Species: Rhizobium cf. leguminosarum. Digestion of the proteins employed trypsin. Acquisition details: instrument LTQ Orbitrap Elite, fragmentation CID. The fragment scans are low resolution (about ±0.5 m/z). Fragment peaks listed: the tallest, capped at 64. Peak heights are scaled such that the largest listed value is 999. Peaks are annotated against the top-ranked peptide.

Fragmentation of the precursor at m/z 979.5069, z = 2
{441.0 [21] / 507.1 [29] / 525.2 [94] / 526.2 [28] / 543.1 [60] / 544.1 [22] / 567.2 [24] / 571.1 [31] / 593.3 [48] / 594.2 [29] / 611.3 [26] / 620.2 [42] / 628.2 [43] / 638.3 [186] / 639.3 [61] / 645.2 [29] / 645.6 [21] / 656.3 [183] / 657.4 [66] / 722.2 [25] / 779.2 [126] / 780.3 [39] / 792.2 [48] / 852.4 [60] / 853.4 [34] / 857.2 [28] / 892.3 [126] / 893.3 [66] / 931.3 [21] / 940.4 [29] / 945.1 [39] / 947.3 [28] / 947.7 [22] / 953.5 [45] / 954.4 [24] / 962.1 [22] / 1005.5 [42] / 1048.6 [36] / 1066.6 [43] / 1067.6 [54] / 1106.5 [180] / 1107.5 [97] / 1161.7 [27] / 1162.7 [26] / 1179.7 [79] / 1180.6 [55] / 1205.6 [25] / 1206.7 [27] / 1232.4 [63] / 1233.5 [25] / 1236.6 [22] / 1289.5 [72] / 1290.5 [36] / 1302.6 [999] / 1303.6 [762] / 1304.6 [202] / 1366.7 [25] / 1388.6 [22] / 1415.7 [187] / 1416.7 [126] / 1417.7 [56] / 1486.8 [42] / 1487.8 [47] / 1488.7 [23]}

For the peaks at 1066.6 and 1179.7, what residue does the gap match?
Difference 113.1, in line with leucine or isoleucine (L/I) (residue mass 113.1).

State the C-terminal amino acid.
Arginine, R.

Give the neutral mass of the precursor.
M = (m/z − 1.00728) × 2 = 1956.999 Da.

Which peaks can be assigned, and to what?
  525.2 b6-H2O
  543.1 b6
  544.1 b6 M+1
  593.3 y5
  638.3 b7-H2O
  656.3 b7
  657.4 b7 M+1
  722.2 y6
  779.2 y7
  780.3 y7 M+1
  852.4 b9
  853.4 b9 M+1
  892.3 y8
  893.3 y8 M+1
  953.5 b10
  954.4 b10 M+1
  1005.5 y9
  1048.6 b11-H2O
  1066.6 b11
  1106.5 y10
  1107.5 y10 M+1
  1161.7 b12-H2O
  1179.7 b12
  1180.6 b12 M+1
  1205.6 y11
  1236.6 b13
  1302.6 y12
  1303.6 y12 M+1
  1415.7 y13
  1416.7 y13 M+1
  1486.8 y14
  1487.8 y14 M+1

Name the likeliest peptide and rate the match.
GLTAEALPVTILGEDSESR (prob. 99%)